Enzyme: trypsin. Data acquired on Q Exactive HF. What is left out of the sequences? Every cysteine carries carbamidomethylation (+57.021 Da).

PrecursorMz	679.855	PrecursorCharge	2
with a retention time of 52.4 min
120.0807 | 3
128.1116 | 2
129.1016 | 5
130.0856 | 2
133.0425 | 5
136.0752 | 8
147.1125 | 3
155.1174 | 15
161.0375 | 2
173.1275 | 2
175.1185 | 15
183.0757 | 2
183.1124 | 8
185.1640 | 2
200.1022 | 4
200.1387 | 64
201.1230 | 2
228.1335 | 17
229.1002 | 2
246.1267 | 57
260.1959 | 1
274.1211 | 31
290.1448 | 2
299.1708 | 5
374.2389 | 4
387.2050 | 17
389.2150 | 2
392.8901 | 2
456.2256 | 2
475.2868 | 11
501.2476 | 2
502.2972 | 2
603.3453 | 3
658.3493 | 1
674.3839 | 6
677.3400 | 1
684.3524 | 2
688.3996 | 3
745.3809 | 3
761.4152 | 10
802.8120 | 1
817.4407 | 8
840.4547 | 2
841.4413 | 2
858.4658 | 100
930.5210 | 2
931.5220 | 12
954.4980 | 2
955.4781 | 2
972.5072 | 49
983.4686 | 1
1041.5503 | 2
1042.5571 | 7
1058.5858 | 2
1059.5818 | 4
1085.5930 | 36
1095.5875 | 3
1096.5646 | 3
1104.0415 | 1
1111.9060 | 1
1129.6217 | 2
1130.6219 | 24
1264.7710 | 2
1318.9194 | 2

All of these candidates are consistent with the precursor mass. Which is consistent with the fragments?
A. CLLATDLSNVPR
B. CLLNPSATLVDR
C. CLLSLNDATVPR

(B)
b and y ions that find a matching peak: 5 for A, 13 for B and 6 for C.

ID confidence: 0.99
Fragment assignments: y8+ 858.4658 | int(LN-CO) 200.1387 | a2+ 246.1267 | y9+ 972.5072 | y10+ 1085.5930 | b2+ 274.1211 | int(LN) 228.1335 | b3+ 387.2050 | y1+ 175.1185 | y7+ 761.4152 | y6+ 674.3839 | a1+ 133.0425 | y5+ 603.3453 | y9-NH3+ 955.4781 | y8-H2O+ 840.4547 | b4+ 501.2476 | y4+ 502.2972 | y8-NH3+ 841.4413 | y9-H2O+ 954.4980 | y3+ 389.2150 | y2+ 290.1448